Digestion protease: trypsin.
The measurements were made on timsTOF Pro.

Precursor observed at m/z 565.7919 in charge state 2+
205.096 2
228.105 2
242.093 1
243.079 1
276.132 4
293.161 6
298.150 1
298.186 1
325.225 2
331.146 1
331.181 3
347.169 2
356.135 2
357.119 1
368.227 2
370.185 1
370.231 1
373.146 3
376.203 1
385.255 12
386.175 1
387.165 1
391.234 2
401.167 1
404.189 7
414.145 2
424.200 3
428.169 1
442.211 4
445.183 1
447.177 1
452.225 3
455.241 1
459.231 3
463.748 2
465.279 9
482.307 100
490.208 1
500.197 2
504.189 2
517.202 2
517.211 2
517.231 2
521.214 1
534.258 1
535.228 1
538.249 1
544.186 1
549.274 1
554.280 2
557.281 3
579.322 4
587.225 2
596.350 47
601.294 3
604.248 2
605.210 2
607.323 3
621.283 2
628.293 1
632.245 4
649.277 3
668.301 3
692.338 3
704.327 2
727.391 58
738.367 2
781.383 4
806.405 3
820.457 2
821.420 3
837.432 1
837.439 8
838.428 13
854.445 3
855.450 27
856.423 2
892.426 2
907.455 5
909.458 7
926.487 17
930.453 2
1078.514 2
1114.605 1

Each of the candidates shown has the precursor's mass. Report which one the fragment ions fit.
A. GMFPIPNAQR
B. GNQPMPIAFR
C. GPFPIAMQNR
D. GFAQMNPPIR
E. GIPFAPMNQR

Choose D, GFAQMNPPIR.

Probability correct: 0.99
Matched peaks:
  205.096 b_2
  276.132 b_3
  347.169 int FAQ
  368.227 y_3-NH3
  385.255 y_3
  386.175 b_4-H2O
  387.165 b_4-NH3
  404.189 b_4
  445.183 int AQMN
  455.241 y_8-NH3 2+
  463.748 y_8 2+
  465.279 y_4-NH3
  482.307 y_4
  535.228 b_5
  557.281 precursor-NH3 2+
  579.322 y_5-NH3
  596.350 y_5
  621.283 a_6
  632.245 b_6-NH3
  649.277 b_6
  727.391 y_6
  838.428 y_7-NH3
  855.450 y_7
  909.458 y_8-NH3
  926.487 y_8